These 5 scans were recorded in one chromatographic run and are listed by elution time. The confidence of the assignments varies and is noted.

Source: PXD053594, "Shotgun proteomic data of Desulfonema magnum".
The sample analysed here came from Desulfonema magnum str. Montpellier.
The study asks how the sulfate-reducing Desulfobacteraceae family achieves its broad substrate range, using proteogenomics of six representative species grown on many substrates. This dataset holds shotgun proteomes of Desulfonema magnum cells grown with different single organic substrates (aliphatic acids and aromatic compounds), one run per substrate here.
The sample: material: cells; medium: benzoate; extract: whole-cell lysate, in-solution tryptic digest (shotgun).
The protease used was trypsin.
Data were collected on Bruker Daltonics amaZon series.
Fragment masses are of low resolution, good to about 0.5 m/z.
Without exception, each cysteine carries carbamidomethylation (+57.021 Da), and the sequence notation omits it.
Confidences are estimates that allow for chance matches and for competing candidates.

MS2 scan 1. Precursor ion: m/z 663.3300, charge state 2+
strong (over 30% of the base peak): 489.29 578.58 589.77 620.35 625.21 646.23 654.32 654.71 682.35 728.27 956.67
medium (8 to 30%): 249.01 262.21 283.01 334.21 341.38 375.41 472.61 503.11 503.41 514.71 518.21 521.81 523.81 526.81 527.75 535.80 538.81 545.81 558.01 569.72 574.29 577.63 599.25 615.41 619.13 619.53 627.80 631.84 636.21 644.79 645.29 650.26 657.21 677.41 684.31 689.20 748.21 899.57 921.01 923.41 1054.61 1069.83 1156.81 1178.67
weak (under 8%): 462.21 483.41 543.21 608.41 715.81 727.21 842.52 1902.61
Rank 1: APSIGGHMAQLDK at M+1
How sure: 99%
Next best: n/a
Source protein: Heterodisulfide reductase subunit A (dnm_070020, A0A975BSR4)
Peak identities:
262.21: y_2 +DK
375.41: y_3 +L
503.11: y_4 +Q
574.29: y_5 +A
842.52: y_7 +HM
899.57: y_8 +G
956.67: y_9 +G
1069.83: y_10 +I
1156.81: y_11 +S
578.58: y_11^2
627.80: y_12^2 +P
483.41: b_6
620.35: b_7 +H
1178.67: b_12
589.77: b_12^2
341.38: a_4
654.32: precursor-H2O^2
654.71: precursor-NH3^2

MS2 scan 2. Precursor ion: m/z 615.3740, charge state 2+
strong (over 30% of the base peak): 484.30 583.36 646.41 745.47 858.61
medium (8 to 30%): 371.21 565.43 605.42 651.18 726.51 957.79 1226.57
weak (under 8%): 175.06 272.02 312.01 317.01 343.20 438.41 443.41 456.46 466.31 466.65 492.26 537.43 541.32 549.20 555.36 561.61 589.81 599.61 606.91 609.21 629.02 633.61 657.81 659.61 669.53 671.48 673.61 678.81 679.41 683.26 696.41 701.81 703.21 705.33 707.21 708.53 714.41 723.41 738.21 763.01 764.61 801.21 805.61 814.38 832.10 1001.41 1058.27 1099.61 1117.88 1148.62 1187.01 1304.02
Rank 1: TGIVIVPINFR at M+1
How sure: 99%
Next best: n/a
Source protein: AMP-dependent synthetase/ligase (dnm_067740, A0A975BSC3)
Peak identities:
175.06: y_1 +R
549.20: y_4 +INF
646.41: y_5 +P
745.47: y_6 +V
858.61: y_7 +I
957.79: y_8 +V
371.21: b_4
484.30: b_5 +I
583.36: b_6 +V
466.31: b_5-H2O
565.43: b_6-H2O
343.20: a_4
605.42: precursor-H2O^2

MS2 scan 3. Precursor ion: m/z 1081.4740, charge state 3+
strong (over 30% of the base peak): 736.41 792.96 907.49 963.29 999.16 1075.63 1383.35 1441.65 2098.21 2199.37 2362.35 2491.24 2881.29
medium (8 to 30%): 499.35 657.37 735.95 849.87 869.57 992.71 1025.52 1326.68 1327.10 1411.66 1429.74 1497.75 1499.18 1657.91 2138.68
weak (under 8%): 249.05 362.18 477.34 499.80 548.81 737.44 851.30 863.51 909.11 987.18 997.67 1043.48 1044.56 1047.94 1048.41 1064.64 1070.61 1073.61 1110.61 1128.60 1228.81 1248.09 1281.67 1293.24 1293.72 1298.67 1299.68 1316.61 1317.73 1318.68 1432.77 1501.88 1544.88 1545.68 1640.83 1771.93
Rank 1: TFLDNCEYTTAIDINPN(deam)YVKPDGMMYR
How sure: 55%
Next best: TFLDNCEYTTAIDIN(deam)PNYVKPDGMMYR (confidence 30%)
Source protein: AprA (aprA, A6YCU3)
Peak identities under the best match:
657.37: y_5
869.57: y_7 +PD
997.67: y_8 +K
499.35: y_8^2
548.81: y_9^2 +V
736.41: y_12^2 +PN(deam)Y
792.96: y_13^2 +N
849.87: y_14^2 +I
907.49: y_15^2 +D
1326.68: y_22^2
1383.35: y_23^2 +N
2881.29: y_24 +D
1497.75: y_25^2 +L
999.16: y_25^3
1047.94: y_26^3 +F
362.18: b_3 +TFL
477.34: b_4 +D
1043.48: b_8
1316.61: b_11 +TTA
1429.74: b_12 +I
1544.88: b_13 +D
1657.91: b_14 +I
1771.93: b_15 +N
992.71: b_17^2 +PN(deam)
1293.72: b_22^2
1317.73: y_22-H2O^2
863.51: b_7-NH3
1025.52: b_8-H2O
1298.67: b_11-H2O
1411.66: b_12-H2O
1640.83: b_14-NH3
1075.63: precursor-H2O^3
1545.68: b_13 isotope

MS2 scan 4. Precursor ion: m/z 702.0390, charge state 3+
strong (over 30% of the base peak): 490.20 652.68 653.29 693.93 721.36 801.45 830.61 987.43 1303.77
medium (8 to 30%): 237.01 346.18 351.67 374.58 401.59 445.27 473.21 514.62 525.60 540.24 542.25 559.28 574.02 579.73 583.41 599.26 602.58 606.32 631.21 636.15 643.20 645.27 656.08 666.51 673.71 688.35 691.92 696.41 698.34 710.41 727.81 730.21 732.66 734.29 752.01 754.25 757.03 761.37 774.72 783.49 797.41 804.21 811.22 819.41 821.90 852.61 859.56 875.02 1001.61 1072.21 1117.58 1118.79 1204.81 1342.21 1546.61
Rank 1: VKAFIDLLSDGGSAGDIAGIGK
How sure: 90%
Next best: n/a
Source protein: Acetyl-CoA decarbonylase/synthase complex, subunit delta (cdhD, A0A975BGJ1)
Peak identities:
445.27: y_5
730.21: y_8 +GDI
801.45: y_9 +A
473.21: y_11^2 +GS
1117.58: y_13 +DG
1204.81: y_14 +S
987.43: b_9
1303.77: b_13
652.68: b_13^2
688.35: b_14^2 +A
1546.61: b_16 +GD
783.49: y_9-H2O
559.28: y_13^2 or b_5
696.41: precursor-H2O^3

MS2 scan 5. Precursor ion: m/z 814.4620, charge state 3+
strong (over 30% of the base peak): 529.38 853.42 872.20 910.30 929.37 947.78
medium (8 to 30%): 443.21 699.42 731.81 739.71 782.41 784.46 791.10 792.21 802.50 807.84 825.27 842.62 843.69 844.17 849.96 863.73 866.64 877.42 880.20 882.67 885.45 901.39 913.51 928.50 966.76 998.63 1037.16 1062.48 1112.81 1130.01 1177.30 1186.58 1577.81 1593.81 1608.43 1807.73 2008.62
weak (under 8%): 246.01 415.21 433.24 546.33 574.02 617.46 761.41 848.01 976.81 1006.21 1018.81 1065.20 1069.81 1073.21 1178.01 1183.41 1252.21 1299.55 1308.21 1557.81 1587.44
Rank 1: LPGVKAVITSKEAGLVQYGVSPAR at M+1
How sure: 50%
Next best: n/a
Peak identities:
246.01: y_2 +AR
529.38: y_5 +VSP
877.42: y_8 +QYG
574.02: y_11^2 +GLV
966.76: b_10
782.41: b_16^2
928.50: b_18^2 +QY
1006.21: b_20^2 +GV
761.41: b_8-NH3
947.78: b_19-H2O^2
929.37: y_18-H2O^2 or y_18-NH3^2